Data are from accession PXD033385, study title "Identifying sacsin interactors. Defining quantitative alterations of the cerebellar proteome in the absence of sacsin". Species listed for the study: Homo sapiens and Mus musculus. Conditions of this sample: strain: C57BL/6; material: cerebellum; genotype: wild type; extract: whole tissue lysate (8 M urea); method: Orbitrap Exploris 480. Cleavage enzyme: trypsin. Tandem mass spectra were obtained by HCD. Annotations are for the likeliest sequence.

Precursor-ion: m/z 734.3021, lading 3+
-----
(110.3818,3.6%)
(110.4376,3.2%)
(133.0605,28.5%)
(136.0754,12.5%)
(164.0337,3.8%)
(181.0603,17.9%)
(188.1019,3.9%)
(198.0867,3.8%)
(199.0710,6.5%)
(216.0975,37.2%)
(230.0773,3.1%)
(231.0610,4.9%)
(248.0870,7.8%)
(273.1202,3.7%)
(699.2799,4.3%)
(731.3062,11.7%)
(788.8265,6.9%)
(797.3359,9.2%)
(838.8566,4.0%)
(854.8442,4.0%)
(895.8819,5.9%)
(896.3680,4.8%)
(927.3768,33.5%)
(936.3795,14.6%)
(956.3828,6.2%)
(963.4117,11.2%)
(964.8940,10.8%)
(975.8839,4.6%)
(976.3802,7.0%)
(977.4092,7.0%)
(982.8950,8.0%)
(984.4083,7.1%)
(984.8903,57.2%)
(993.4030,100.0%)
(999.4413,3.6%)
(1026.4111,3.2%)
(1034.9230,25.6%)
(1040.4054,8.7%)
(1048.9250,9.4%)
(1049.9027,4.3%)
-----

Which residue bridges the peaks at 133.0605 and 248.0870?
Gap 115.0265: aspartate (D), residue mass 115.0269.

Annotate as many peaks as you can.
[(133.0605, "y1"), (248.0870, "y2"), (797.3359, "y13 2+"), (854.8442, "y14 2+"), (936.3795, "y15 2+"), (964.8940, "y16 2+"), (993.4030, "y17 2+"), (216.0975, "b2"), (273.1202, "b3"), (838.8566, "b15 2+"), (895.8819, "b16 2+"), (977.4092, "b17 2+"), (1034.9230, "b18 2+"), (230.0773, "y2-H2O"), (231.0610, "y2-NH3"), (788.8265, "y13-NH3 2+"), (927.3768, "y15-H2O 2+"), (956.3828, "y16-NH3 2+"), (984.4083, "y17-H2O 2+"), (984.8903, "y17-NH3 2+"), (1048.9250, "y18-NH3 2+"), (198.0867, "b2-H2O"), (199.0710, "b2-NH3"), (1026.4111, "b18-NH3 2+"), (188.1019, "a2"), (136.0754, "imm Y")]

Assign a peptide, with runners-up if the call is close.
SQGGYDRYSGGNYRDNYDN (99%)

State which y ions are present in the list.
y1, y2, y13, y14, y15, y16 and y17.

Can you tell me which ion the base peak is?
m/z 993.4030 = y17 2+; the last 17 residues (GGYDRYSGGNYRDNYDN), charge 2+.